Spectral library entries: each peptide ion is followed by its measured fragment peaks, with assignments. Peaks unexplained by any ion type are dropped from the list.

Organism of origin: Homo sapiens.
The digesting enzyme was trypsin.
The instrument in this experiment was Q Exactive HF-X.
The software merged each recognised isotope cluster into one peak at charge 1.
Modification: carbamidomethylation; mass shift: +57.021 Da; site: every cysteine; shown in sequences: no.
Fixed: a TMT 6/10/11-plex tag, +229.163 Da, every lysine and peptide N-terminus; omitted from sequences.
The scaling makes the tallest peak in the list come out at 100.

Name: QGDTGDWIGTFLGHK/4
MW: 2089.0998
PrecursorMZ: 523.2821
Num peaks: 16
110.07 8 H immonium
120.08 53 F immonium
159.09 67 W immonium
230.17 38 cleaved tag
261.16 7 int FL
285.68 14 y3++
358.23 11 b1
376.28 100 y1
494.79 9 y7++
513.34 39 y2
530.28 29 b3
570.36 47 y3
631.33 7 b4
683.44 24 y4
803.38 55 b6
970.57 8 y7-H2O
Certainty: very high